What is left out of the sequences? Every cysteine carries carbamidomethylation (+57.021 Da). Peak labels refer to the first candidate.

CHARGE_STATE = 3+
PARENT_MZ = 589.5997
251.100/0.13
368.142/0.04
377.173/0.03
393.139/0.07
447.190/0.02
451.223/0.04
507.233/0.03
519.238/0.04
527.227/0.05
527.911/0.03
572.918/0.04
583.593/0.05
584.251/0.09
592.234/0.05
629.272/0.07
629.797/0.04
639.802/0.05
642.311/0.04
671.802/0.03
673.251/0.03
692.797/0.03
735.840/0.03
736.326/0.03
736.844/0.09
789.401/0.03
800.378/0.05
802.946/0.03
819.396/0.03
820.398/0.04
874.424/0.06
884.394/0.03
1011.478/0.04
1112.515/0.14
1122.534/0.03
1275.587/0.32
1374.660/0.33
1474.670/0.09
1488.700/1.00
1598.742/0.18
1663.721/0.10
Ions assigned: y4 at 527.227 | y7 +SFL at 874.424 | y8 +H at 1011.478 | y9 +T at 1112.515 | y10 +Y at 1275.587 | y11 +V at 1374.660 | y12 +N at 1488.700 | b3 +DYN at 393.139 | b7(2+) at 447.190 | y12-18(2+) at 735.840 | y12-17(2+) at 736.326 | a2 at 251.100 | prec-18(3+) at 583.593 | int. FLCY at 584.251
Rank 1: DYNVYTHSFLCYGK [confident]
Monoisotopic mass: 1765.7770 Da
Intensity explained: 65%
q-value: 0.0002
Protein: Ectonucleoside triphosphate diphosphohydrolase 1 (ENTPD1, P49961)
Location: 245-258
Taxon: Homo sapiens
Measured neutral mass: 1765.777 Da

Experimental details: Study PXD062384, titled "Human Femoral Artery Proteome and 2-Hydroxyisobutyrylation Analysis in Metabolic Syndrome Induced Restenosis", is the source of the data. The sample analysed here came from Homo sapiens. Cleavage enzyme: trypsin. The mass spectrometer used for acquisition was timsTOF Pro. Processing: isotope clusters collapsed and converted to charge 1; other peaks left as measured.